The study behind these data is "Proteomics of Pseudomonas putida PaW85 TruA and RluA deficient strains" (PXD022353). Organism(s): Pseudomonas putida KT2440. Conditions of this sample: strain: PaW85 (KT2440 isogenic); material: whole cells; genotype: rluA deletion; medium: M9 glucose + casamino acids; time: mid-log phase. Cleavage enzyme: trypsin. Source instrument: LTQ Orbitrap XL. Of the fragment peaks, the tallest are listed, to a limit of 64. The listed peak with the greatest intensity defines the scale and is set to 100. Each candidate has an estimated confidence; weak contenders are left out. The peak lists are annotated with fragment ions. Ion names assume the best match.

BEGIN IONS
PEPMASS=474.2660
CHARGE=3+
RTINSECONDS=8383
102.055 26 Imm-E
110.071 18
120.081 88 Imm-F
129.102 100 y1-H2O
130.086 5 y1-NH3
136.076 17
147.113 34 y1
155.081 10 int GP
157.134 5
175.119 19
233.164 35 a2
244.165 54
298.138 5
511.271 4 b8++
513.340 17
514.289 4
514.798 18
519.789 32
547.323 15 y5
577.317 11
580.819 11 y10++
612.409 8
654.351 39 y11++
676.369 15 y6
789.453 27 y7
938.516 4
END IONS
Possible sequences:
  IFDQKIEFGPVK - 0.50
  IFDQKLEFGPVK - 0.50
Neutral mass: 1419.776 Da